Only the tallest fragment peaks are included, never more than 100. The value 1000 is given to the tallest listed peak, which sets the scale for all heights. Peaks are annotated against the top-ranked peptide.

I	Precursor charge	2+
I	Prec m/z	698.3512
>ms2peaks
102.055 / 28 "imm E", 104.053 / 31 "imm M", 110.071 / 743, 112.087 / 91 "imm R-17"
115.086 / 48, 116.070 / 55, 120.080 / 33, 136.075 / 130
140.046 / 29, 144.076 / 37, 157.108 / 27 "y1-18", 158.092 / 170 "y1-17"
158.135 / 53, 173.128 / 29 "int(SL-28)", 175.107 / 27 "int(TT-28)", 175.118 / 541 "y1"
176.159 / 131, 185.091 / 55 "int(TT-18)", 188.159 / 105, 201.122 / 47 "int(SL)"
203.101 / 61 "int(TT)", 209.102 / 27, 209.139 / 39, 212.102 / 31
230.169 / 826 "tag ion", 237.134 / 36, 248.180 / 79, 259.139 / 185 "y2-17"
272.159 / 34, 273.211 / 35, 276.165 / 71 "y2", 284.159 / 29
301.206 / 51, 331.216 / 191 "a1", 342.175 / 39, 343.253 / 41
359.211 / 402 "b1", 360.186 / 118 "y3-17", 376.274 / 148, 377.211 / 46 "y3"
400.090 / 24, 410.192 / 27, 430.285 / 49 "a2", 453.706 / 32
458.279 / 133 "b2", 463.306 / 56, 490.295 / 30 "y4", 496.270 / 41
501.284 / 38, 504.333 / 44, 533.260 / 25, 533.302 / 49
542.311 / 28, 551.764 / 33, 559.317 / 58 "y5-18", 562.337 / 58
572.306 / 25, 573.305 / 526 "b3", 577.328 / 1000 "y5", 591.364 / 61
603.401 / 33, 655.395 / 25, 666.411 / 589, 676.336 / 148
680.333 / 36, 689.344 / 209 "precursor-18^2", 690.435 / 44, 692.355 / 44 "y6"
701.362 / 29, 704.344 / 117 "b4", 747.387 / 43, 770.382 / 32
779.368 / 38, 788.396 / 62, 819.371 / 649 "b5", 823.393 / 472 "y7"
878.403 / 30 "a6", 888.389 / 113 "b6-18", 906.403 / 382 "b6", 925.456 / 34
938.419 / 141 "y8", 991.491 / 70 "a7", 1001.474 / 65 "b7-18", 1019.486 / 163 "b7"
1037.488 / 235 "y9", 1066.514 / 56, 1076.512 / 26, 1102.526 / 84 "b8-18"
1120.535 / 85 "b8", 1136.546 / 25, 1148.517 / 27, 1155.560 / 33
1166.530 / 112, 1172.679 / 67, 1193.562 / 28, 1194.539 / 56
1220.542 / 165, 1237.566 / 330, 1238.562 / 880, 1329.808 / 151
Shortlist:
1. [TMT6plex]-EVDMDSLTTR	firm
Chemical formula: C54[13C]4H99N14[15N]O22S; Calculated mass: 1394.6914 Da; Share of listed intensity explained: 58%; Bond coverage: 9 of 9; Measured neutral mass: 1394.688 Da; Order taken from the database: none

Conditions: Material from Nematostella vectensis was analysed. Sample conditions: material: decellularized mesoglea (extracellular matrix). Digestion of the proteins employed trypsin. Mass spectrometer used: Q Exactive.